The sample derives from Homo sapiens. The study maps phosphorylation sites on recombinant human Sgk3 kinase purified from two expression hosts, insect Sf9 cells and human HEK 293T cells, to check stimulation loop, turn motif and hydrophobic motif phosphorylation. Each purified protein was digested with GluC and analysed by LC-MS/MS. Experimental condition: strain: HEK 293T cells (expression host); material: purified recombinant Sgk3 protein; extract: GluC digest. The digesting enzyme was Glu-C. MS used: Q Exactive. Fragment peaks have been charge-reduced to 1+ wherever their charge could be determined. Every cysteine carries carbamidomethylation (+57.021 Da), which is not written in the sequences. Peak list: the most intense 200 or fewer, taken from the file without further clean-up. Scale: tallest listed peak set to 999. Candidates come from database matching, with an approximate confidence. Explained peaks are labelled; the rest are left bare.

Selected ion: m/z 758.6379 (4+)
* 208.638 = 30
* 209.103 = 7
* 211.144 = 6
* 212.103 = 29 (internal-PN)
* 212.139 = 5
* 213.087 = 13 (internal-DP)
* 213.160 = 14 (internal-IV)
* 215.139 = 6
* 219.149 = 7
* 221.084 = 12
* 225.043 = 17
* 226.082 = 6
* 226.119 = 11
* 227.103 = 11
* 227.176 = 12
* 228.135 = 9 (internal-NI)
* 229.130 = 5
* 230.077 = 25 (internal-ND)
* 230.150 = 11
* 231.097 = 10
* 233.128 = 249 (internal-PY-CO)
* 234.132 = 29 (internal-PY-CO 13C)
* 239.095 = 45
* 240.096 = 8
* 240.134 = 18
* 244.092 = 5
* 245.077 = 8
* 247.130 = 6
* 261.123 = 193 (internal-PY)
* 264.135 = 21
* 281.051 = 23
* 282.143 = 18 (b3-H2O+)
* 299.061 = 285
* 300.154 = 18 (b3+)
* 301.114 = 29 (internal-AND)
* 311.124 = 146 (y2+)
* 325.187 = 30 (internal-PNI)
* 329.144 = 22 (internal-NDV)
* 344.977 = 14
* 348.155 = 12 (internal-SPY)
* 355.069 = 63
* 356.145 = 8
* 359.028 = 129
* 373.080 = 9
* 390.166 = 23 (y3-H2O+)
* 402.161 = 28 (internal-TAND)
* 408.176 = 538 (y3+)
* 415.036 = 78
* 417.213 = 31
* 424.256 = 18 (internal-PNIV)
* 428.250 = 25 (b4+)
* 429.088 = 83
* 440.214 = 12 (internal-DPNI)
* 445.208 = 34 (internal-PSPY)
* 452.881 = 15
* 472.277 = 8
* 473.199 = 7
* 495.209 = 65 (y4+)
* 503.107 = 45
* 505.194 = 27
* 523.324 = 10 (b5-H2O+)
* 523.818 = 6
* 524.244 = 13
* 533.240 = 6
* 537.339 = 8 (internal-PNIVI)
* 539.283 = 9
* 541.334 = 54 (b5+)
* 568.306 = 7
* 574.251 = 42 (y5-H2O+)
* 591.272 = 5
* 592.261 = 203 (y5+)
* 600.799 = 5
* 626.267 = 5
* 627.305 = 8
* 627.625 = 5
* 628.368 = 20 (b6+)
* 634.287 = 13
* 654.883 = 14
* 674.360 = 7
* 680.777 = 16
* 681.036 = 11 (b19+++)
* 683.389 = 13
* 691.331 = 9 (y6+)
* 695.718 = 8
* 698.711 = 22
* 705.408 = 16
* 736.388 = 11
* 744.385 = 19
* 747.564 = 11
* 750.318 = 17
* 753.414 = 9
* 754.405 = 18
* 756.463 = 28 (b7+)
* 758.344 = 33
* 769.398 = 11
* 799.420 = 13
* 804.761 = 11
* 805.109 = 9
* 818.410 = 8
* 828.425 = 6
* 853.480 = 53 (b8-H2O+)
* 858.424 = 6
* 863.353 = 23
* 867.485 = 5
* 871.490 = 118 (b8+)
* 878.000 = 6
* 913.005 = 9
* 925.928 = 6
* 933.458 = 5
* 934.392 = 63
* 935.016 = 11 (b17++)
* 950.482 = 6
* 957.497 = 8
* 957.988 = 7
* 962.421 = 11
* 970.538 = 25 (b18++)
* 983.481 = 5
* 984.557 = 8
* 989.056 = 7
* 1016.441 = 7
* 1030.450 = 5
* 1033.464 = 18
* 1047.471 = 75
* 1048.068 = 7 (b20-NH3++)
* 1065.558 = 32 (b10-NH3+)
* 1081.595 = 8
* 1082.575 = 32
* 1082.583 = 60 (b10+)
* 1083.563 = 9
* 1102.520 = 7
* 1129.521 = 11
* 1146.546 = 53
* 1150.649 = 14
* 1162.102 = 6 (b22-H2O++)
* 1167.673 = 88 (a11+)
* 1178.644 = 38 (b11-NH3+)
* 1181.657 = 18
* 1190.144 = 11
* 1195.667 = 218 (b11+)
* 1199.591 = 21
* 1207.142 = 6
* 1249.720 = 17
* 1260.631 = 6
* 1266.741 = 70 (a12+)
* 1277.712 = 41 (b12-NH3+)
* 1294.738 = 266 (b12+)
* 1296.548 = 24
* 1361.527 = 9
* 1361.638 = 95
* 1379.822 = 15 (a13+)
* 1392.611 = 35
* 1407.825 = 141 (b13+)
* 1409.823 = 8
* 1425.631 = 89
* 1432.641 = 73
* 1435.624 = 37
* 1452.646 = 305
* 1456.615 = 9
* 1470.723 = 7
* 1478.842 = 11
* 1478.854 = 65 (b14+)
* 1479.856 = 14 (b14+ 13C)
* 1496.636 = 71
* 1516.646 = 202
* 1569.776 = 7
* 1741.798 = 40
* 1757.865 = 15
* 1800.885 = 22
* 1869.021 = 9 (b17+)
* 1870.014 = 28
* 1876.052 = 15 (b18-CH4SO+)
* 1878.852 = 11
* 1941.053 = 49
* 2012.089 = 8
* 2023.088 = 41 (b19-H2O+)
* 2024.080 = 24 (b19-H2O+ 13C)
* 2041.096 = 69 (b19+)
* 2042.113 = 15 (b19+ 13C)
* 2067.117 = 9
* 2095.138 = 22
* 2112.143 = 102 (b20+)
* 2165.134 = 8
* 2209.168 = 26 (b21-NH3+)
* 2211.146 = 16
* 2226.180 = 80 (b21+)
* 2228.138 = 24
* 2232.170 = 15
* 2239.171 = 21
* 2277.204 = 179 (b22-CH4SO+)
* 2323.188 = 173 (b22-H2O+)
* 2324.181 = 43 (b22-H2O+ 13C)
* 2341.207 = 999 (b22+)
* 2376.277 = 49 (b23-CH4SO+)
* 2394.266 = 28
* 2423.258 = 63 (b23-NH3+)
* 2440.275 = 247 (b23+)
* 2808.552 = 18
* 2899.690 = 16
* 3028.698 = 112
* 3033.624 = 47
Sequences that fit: {"LGEKLSKDPNIVIAKM(+15.99)DATANDVPSPYE": "99%"}
PTMs: oxidation on M16
Theoretical neutral mass: 3030.5220 Da
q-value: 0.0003
From protein: Protein disulfide-isomerase A3 (PDIA3, P30101)
Precursor neutral mass: 3030.522 Da
Stretches of unproven order: L1-E3, P9-N10, K15-D17, Y27-E28